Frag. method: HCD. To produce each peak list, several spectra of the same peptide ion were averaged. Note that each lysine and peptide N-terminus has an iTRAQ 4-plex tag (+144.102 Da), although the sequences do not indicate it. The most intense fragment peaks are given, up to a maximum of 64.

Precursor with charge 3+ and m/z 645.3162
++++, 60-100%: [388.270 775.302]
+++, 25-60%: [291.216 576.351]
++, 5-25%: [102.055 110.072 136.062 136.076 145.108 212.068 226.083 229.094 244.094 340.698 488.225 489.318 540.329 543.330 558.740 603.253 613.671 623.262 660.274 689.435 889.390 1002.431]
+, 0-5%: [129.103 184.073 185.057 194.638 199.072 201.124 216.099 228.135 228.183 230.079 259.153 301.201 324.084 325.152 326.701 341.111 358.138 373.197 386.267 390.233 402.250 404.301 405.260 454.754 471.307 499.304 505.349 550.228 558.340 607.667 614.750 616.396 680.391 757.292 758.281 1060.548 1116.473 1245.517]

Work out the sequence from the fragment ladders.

The precursor at m/z 645.3162 with charge 3+ has a neutral mass of 1932.927 Da.

y ladder (C-terminus first), start = water + proton (19.018):
y1 291.216: +272.198 = K(+144.10)
y2 388.270: +97.054 = P
y3 489.318: +101.048 = T
y4 576.351: +87.033 = S
y5 689.435: +113.084 = L/I
From the end of the y ladder to the whole peptide (MH+): 1244.50 = residues not identified by this step

From a start of one proton (1.007), the b ions read from the N-terminal end:
b1 259.153: +258.146 = N with the terminal +144.10
b2 373.197: +114.044 = N
b3 488.225: +115.028 = D
b4 603.253: +115.028 = D
b5 660.274: +57.021 = G
b6 775.302: +115.028 = D
b8 1002.431: +227.129 = a gap that may be A + R, or L/I + N, or Q + V (this step gives no order)
b9 1116.473: +114.042 = N
b10 1245.517: +129.044 = E

Together the steps give NNDDGD<gap 227.129>NELSTPK, with each open stretch written as its mass. L = Leu or Ile.

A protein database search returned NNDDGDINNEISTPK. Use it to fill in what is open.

227.129: IN, 227.127 by calculation
Peptide mass: 1932.927 Da (calculated).

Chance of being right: 99%
Assignments:
| m/z | ion |
|---|---|
| 291.216 | y1 |
| 388.270 | y2 |
| 194.638 | y2++ |
| 489.318 | y3 |
| 576.351 | y4 |
| 689.435 | y5 |
| 259.153 | b1 |
| 373.197 | b2 |
| 488.225 | b3 |
| 603.253 | b4 |
| 660.274 | b5 |
| 775.302 | b6 |
| 1002.431 | b8 |
| 1116.473 | b9 |
| 1245.517 | b10 |
| 471.307 | y3-H2O |
| 558.340 | y4-H2O |
| 757.292 | b6-H2O |
| 758.281 | b6-NH3 |
| 201.124 | int. IS |
| 216.099 | int. NE-CO |
| 226.083 | int. NE-H2O |
| 228.135 | int. IN |
| 229.094 | int. NN |
| 230.079 | int. ND |
| 244.094 | int. NE |
| 358.138 | int. NNE |
| 102.055 | E immonium |
| 145.108 | whole tag |